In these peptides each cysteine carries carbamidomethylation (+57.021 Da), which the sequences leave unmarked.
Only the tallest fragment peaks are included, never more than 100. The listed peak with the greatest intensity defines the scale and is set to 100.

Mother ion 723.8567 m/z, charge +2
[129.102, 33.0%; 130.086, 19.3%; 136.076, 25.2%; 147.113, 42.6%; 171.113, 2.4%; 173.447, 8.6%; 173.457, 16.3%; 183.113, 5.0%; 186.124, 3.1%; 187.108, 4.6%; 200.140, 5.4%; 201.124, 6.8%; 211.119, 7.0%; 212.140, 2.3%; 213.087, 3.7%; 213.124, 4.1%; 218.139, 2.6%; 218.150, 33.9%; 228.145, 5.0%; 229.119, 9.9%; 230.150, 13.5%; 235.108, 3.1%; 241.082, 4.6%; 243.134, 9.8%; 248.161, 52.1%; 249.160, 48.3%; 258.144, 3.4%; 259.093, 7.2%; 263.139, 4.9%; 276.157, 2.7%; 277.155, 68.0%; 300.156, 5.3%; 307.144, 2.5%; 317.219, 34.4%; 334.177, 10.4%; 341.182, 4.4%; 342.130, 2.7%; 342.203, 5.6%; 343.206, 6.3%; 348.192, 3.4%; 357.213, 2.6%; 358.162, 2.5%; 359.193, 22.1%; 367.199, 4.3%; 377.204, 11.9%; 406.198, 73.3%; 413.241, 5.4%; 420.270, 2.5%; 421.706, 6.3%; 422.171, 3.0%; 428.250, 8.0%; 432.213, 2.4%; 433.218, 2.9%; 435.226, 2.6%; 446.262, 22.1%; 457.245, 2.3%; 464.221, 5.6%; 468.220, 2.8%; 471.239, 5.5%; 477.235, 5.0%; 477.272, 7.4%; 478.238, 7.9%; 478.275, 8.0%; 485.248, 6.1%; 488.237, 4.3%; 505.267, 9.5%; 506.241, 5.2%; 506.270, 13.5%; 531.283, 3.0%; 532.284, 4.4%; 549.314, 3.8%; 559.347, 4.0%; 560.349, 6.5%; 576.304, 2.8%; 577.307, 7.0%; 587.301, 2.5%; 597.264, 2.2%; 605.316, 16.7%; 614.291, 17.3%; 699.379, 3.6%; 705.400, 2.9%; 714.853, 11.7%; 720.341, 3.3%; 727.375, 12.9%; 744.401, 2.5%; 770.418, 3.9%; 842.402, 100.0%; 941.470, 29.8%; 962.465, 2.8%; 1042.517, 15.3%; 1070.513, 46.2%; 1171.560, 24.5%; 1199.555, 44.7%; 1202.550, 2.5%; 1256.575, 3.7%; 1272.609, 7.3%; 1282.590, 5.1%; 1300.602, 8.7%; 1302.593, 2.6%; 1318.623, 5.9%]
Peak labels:
147.11 y1+
248.16 y2+
377.20 y3+
605.32 y5+
720.34 y6+
962.47 y8+
228.15 b2+
485.25 b4+
614.29 b5+
727.38 b6+
842.40 b7+
421.71 b7++
941.47 b8+
471.24 b8++
1070.51 b9+
1199.56 b10+
1300.60 b11+
129.10 y1-H2O+
130.09 y1-NH3+
230.15 y2-H2O+
359.19 y3-H2O+
488.24 y4-H2O+
587.30 y5-H2O+
1202.55 y10-NH3+
211.12 b2-NH3+
468.22 b4-NH3+
597.26 b5-NH3+
1282.59 b11-H2O+
699.38 a6+
1042.52 a9+
1171.56 a10+
1272.61 a11+
714.85 parent-H2O++
201.12 internal-LD-CO
229.12 internal-LD
241.08 internal-EE-H2O
243.13 internal-EL
259.09 internal-EE
358.16 internal-ELD
Candidates:
* ARQEELDVEETK (prob. 0.50)
* ARQEEIDVEETK (prob. 0.50)

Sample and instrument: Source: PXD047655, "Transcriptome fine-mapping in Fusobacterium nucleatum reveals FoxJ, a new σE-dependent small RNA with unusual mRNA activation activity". Organism: Fusobacterium nucleatum subsp. nucleatum ATCC 23726. Recorded for this sample: strain: ATCC 23726; material: cells; genome: NZ_CP028109.1. Proteins were proteolysed with trypsin. Which instrument and fragmentation? Orbitrap Fusion and HCD.